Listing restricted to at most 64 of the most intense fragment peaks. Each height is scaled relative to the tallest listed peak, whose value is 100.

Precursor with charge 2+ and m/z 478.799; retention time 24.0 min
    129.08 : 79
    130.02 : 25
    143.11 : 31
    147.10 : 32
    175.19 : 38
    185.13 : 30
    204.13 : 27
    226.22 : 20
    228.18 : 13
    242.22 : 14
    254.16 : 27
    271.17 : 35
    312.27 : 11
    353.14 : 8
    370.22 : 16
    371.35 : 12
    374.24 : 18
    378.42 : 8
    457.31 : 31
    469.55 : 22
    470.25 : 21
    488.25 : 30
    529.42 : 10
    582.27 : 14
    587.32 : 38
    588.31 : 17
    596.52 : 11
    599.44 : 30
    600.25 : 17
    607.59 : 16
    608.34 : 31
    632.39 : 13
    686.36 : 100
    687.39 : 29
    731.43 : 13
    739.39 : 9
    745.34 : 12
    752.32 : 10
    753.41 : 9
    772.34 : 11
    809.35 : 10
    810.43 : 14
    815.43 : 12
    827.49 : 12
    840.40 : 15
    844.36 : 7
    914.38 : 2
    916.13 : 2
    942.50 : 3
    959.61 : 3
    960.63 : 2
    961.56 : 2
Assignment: (carb)-VKVVNGLGK (0.75) / VK(carb)VVNGLGK (0.15)
Positional isomers that this scan does not fully resolve.
Neutral mass: 955.583 Da
Explained peaks, taking the likeliest candidate: y1-H2O = 129.08; b1 = 143.11; y1 = 147.10; y2 = 204.13; b2-NH3 = 254.16; b2 = 271.17; b3-NH3 = 353.14; b3 = 370.22; y4 = 374.24; y5 = 488.25; y6 = 587.32; y6 isotope = 588.31; y7 = 686.36; y7 isotope = 687.39; b8 = 810.43

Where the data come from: Peptides were generated by digestion with trypsin. These are HCD spectra acquired on Orbitrap Fusion. Fragment masses are of low resolution, good to about 0.5 m/z.